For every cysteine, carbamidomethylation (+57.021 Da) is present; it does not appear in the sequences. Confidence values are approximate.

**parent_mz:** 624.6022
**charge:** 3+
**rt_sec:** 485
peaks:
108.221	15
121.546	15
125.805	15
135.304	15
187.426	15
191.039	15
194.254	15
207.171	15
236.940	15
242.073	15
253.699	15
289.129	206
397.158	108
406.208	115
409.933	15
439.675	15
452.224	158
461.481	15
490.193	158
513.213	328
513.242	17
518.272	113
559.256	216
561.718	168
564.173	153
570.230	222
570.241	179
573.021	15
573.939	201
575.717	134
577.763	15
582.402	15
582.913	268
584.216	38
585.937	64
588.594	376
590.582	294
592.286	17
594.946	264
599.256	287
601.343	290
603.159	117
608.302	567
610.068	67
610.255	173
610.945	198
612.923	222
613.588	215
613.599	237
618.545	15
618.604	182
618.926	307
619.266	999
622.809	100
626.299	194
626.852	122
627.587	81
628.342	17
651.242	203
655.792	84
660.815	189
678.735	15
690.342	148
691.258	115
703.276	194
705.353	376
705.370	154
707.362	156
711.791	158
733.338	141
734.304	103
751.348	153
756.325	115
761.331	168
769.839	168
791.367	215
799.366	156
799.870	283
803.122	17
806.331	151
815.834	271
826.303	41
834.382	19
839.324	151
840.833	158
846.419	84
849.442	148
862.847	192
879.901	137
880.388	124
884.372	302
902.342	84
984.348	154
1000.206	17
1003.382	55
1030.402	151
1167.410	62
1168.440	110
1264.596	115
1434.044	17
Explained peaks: [(406.208, "y3+ +VCK"), (608.302, "y5+ +TT"), (705.353, "y6+ +P"), (592.286, "y10++"), (660.815, "y11++ +H"), (799.366, "y13++ +NY"), (826.303, "b6+"), (1030.402, "b8+ +GF"), (289.129, "y2-H2O+"), (733.338, "y12-H2O++"), (575.717, "b9-NH3++"), (618.604, "prec-H2O+++"), (618.926, "prec-NH3+++"), (799.870, "y13++ isotope")]
Peptide: NCNYHHGFHPTTVCK (prob. 0.99)
Formula: C80H114N26O23S2; Calculated mass: 1870.7992 Da; Mass error: -7.7 ppm; Cleavages seen: 8 of 14; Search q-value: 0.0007; From protein: Mothers against decapentaplegic homolog 1 (SMAD1, Q15797); Location: 359-373; Order not shown by the fragments: N1-C2, N3-Y4, G7-F8, V13-K15

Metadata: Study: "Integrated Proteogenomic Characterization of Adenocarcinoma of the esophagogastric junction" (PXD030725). The sample is from Homo sapiens. Sample conditions: material: esophagogastric junction tissue. Protein digestion was performed with trypsin. Recorded on autoflex.